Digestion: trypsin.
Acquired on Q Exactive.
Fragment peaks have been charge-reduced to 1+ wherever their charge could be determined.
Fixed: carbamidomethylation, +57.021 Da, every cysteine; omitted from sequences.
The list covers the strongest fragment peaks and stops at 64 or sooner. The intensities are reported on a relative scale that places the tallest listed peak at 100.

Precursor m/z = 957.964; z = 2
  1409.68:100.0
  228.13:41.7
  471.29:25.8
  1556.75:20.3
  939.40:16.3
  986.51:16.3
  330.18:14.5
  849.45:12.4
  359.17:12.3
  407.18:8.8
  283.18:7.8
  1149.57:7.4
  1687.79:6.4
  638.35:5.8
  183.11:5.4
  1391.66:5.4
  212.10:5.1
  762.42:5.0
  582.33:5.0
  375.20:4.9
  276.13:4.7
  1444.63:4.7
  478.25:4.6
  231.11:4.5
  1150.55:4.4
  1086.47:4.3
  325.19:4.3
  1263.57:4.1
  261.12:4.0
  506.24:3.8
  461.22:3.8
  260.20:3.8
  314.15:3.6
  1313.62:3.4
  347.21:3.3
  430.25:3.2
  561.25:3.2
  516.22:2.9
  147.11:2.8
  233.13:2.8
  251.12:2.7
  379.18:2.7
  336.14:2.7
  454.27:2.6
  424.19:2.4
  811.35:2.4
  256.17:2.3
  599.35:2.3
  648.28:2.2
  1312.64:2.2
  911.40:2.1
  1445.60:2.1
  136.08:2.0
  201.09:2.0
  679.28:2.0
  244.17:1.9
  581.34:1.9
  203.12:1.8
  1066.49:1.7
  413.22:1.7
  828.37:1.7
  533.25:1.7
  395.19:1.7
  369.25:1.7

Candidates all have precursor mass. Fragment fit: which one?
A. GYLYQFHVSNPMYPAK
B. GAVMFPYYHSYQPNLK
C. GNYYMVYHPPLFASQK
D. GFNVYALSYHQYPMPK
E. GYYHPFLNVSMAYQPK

Candidate B: GAVMFPYYHSYQPNLK.

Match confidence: 99%
Assignments:
147.11: y1
260.20: y2
471.29: y4
599.35: y5
762.42: y6
849.45: y7
986.51: y8
1149.57: y9
1312.64: y10
1409.68: y11
1556.75: y12
1687.79: y13
228.13: b3
359.17: b4
506.24: b5
1066.49: b9
1444.63: b12
828.37: b14^2+
454.27: y4-17
582.33: y5-17
1391.66: y11-18
911.40: b8-18
478.25: a5
203.12: int VM-28
212.10: int PN
231.11: int VM
233.13: int PY-28
261.12: int PY
325.19: int PNL
424.19: int PYY
516.22: int HSYQ
561.25: int PYYH
648.28: int PYYHS
811.35: int PYYHSY
136.08: imm Y